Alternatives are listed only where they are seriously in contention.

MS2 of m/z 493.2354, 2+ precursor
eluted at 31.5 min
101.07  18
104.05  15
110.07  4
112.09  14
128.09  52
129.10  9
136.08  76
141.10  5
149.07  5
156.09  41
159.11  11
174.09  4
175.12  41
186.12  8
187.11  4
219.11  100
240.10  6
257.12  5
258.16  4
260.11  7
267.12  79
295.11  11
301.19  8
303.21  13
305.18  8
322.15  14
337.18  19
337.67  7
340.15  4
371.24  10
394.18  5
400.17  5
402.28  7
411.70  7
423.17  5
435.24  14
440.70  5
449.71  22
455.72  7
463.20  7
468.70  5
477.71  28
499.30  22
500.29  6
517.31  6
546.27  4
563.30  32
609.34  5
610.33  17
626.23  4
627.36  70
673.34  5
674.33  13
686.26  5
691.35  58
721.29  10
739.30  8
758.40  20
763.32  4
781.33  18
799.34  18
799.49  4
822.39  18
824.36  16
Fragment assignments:
a2: 267.12
immonium Y: 136.08
y5-CH4SO: 627.36
y5: 691.35
y1: 175.12
y4: 563.30
y4-CH4SO: 499.30
y6-CH4SO: 758.40
y6: 822.39
immonium Q: 101.07
immonium M: 104.05
immonium R-NH3: 112.09
y3: 435.24
y2: 322.15
y5-NH3: 674.33
b2: 295.11
y3-CH4SO: 371.24
y6^2: 411.70
b3: 423.17
y2-CH4SO: 258.16
y4-NH3: 546.27
Call: YMQQLM[Oxidation]R (0.99)
PTMs: oxidation on M6 | Share of listed intensity explained: 51% | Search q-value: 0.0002 | Protein: Mitogen-activated protein kinase (AXG93_4773s1190, A0A176WLN0) | Observed mass: 984.456 Da | Residues whose order the peaks leave open: none

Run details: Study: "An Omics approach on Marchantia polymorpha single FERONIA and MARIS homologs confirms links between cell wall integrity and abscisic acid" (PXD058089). Sample species: Marchantia polymorpha. Conditions of this sample: run type: fraction series; material: thallus with rhizoids; pooled conditions: Tak-1, Tak-2, Mpfer-1, Mpmri-1; extract: strong cation exchange fractionation; fraction: SCX fraction 8. Digestion of the proteins employed trypsin. Which instrument and fragmentation? Q Exactive Plus and HCD.